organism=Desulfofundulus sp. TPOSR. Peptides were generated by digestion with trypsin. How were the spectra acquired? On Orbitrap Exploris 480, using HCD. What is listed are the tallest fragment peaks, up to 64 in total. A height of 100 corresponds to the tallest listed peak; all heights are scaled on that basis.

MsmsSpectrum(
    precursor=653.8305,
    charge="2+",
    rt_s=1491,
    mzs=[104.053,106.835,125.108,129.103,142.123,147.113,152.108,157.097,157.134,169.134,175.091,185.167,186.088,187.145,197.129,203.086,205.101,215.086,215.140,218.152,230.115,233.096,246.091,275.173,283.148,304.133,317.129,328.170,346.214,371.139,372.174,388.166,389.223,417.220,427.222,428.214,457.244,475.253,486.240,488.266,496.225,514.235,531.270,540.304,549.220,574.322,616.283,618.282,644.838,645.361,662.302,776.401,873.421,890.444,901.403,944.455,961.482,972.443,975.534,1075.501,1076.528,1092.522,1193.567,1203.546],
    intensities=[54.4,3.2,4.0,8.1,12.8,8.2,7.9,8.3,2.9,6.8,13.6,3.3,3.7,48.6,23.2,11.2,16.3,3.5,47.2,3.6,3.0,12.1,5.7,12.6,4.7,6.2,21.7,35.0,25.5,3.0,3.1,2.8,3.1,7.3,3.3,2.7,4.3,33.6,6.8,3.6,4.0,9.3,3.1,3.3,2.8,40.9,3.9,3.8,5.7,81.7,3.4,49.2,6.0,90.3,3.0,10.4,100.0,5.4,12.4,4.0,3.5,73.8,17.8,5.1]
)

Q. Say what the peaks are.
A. 147.113 -> y1 +K, 218.152 -> y2 +A, 275.173 -> y3 +G, 346.214 -> y4 +A, 475.253 -> y5 +E, 574.322 -> y6 +V, 645.361 -> y7 +A, 776.401 -> y8 +M, 890.444 -> y9 +N, 961.482 -> y10 +A, 1092.522 -> y11 +M, 1193.567 -> y12 +T, 215.140 -> b2 +LT, 417.220 -> b4 +MA, 662.302 -> b6 +NM, 129.103 -> y1-H2O, 457.244 -> y5-H2O, 873.421 -> y9-NH3, 944.455 -> y10-NH3, 1075.501 -> y11-NH3, 197.129 -> b2-H2O, 328.170 -> b3-H2O, 514.235 -> b5-NH3, 187.145 -> a2, 389.223 -> a4, 175.091 -> int MA-CO, 186.088 -> int AN, 203.086 -> int MA, 205.101 -> int TM-CO, 215.086 -> int TM-H2O, 233.096 -> int TM, 246.091 -> int NM, 304.133 -> int TMA, 317.129 -> int MAN, 388.166 -> int ANMA, 104.053 -> M immonium

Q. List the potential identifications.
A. LTMANMAVEAGAK (99%)

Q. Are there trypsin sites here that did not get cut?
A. None.

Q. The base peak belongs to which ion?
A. Peak at m/z 961.482, assigned y10: the last 10 residues (ANMAVEAGAK), charge 1+.

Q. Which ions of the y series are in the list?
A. y1, y2, y3, y4, y5, y6, y7, y8, y9, y10, y11 and y12.